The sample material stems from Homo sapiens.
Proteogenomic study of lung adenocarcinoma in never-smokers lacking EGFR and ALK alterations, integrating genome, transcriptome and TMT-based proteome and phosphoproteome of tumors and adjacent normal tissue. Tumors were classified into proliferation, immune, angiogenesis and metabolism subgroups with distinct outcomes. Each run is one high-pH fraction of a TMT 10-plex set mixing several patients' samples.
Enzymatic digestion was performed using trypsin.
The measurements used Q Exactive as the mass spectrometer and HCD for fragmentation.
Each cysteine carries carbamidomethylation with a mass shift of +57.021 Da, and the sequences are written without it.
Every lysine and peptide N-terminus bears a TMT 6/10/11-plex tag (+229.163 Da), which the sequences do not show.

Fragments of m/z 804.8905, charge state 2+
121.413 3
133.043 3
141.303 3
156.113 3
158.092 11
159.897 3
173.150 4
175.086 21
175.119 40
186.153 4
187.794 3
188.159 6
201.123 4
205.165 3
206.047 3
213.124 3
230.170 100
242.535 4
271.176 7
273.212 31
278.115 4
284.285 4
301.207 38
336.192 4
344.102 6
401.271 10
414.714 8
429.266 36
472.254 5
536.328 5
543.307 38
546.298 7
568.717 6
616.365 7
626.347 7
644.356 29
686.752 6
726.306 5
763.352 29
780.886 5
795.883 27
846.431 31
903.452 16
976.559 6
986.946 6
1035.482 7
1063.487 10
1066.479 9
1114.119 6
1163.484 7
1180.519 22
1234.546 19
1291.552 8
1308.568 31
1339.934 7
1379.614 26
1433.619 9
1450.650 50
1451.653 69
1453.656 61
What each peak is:
175.119	y1 +R
546.298	y5
763.352	y7 +GC
1066.479	y9 +TW(+15.99)
1180.519	y10 +N
1308.568	y11 +Q
301.207	b1 +A
429.266	b2 +Q
543.307	b3 +N
644.356	b4 +T
846.431	b5 +W(+15.99)
903.452	b6 +G
1063.487	b7 +C
1234.546	b9 +GN
158.092	y1-NH3
271.176	y2-NH3
472.254	y4-NH3
1163.484	y10-NH3
1291.552	y11-NH3
626.347	b4-H2O
273.212	a1
401.271	a2
616.365	a4
1035.482	a7
795.883	precursor-H2O^2+
201.123	int. SL
133.043	imm(C(cam))
230.170	tag ion
Top candidate: AQNTW(+15.99)GCGNSLR (high)
Modifications: oxidation on W5
Chemical formula: C63[13C]4H106N21[15N]O22S
Precursor error: -0.8 ppm
Intensity explained: 62%
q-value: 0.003
Species: Homo sapiens